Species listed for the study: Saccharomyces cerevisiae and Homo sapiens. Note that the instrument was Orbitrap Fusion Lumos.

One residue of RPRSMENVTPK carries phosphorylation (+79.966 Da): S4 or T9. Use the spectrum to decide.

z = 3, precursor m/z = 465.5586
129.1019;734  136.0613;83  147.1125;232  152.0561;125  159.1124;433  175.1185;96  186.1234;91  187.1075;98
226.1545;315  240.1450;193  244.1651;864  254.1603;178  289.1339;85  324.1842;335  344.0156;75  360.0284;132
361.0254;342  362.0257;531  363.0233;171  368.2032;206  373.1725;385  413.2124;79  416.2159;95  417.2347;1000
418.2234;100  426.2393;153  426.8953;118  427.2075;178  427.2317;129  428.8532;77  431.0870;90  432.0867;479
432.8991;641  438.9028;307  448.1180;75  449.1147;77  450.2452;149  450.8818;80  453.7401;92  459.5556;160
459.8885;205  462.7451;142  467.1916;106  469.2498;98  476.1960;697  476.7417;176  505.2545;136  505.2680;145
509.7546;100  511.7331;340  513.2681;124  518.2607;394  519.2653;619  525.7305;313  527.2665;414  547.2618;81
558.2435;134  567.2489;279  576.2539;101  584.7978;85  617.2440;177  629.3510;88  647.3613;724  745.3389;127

The modification is on S4: RPRS(+79.97)MENVTPK. Take b4^2 at 289.1339, b7^2 at 476.1960 and b8^2 at 525.7305: this evidence fits S4 and not T9.

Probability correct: 0.99
Explained peaks: 129.1019: y1-H2O | 147.1125: y1 | 226.1545: y2-H2O | 240.1450: b4-H3PO4^2 | 244.1651: y2 | 254.1603: b2 | 289.1339: b4^2 | 427.2075: b7-H3PO4^2 | 432.8991: precursor-H3PO4^3 | 459.5556: precursor-H2O^3 | 459.8885: precursor-H2O^3 M+1 | 467.1916: b7-H2O^2 | 476.1960: b7^2 | 476.7417: b8-H3PO4^2 | 525.7305: b8^2 | 527.2665: b9-H3PO4^2 | 567.2489: b9-H2O^2 | 576.2539: b9^2